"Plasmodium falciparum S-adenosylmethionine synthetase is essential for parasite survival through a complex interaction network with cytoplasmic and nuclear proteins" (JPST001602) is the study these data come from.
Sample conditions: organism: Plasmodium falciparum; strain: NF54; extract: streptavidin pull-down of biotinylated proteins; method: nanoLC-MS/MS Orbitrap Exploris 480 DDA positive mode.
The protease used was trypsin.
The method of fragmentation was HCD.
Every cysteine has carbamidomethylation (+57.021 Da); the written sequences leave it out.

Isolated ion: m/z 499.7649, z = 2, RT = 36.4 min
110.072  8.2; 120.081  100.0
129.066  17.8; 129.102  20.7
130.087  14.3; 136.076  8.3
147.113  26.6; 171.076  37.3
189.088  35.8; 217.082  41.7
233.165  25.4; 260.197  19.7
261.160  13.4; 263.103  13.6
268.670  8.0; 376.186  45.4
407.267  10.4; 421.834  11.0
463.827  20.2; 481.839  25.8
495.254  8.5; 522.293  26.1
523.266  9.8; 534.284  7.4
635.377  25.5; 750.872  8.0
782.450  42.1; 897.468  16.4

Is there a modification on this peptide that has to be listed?
No modifications to list.

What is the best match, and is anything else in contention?
1. TDFIDFIK | 99%

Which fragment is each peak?
120.081	F immonium
376.186	internal DFI
782.450	y6
217.082	b2
189.088	a2
147.113	y1
522.293	y4
635.377	y5
233.165	internal FI-CO
129.102	y1-H2O
260.197	y2
897.468	y7
130.087	y1-NH3
263.103	internal DF
261.160	internal FI
407.267	y3

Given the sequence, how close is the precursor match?
The mass error is +3.2 ppm, as the calculated m/z is 499.7633.

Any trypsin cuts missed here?
There are none.

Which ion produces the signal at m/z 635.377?
For m/z 635.377, the assignment is y5: the last 5 residues (IDFIK), charge 1+.